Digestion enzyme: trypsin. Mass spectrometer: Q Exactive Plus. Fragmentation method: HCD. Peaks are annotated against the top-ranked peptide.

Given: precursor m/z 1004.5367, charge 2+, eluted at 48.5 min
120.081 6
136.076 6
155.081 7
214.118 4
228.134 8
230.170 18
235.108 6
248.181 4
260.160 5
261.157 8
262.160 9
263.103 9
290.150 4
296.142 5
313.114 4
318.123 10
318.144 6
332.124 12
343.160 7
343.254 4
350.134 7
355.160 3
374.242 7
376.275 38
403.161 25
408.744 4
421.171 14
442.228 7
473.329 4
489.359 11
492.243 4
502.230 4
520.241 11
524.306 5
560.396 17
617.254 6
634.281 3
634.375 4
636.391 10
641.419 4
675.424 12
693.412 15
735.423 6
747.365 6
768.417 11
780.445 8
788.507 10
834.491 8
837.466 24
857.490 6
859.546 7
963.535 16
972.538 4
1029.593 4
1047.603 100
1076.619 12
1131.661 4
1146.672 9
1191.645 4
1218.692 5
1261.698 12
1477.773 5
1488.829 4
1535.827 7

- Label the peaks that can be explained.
  376.275 -> y1, 636.391 -> y3, 693.412 -> y4, 780.445 -> y5, 837.466 -> y6, 1047.603 -> y8, 524.306 -> y8 2+, 1146.672 -> y9, 1261.698 -> y10, 1488.829 -> y12, 263.103 -> b2, 350.134 -> b3, 421.171 -> b4, 520.241 -> b5, 634.281 -> b6, 747.365 -> b7, 1029.593 -> y8-H2O, 332.124 -> b3-H2O, 403.161 -> b4-H2O, 502.230 -> b5-H2O, 617.254 -> b6-NH3, 235.108 -> a2, 492.243 -> a5, 155.081 -> internal-GP, 214.118 -> internal-VN, 228.134 -> internal-NL, 318.144 -> internal-GPY, 343.160 -> internal-NLD, 442.228 -> internal-VNLD, 120.081 -> Imm-F, 136.076 -> Imm-Y, 230.170 -> tag ion

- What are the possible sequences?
  DFSAVNLDVPIGSGPYK(tmt), probability 0.99

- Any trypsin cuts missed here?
  No, none.

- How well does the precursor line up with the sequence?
  Calculated m/z 1004.5331 implies an error of +3.6 ppm.

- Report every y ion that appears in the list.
  y1, y3, y4, y5, y6, y8, y9, y10 and y12.

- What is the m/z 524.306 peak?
  m/z 524.306 is labelled y8 2+, which refers to the last 8 residues (PIGSGPYK), charge 2+.